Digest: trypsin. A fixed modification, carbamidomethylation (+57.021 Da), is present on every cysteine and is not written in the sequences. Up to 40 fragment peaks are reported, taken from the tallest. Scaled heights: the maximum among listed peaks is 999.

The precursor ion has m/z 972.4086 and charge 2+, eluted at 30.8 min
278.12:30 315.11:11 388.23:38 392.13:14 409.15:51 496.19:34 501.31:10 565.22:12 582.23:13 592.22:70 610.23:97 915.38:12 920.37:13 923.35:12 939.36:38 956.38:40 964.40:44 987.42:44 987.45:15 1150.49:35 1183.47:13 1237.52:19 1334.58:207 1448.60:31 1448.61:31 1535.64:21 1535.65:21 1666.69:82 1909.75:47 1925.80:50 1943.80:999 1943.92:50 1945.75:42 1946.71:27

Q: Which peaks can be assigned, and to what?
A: 278.12 b2, 388.23 y3, 409.15 b3, 496.19 b4, 501.31 y4, 582.23 a5, 592.22 b5-18, 610.23 b5, 915.38 y14(2+), 939.36 b8-18, 987.42 y7, 1150.49 y8, 1237.52 y9, 1334.58 y10, 1448.61 y11, 1535.65 y12, 1666.69 y13, 1943.80 precursor

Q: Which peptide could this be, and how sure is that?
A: NYMSNPSYNY[+79.9663]EIVNR
ID confidence: 0.98

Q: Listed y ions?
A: y3, y4, y7, y8, y9, y10, y11, y12, y13 and y14.

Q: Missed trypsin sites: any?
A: It has none.

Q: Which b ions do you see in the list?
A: b2, b3, b4 and b5.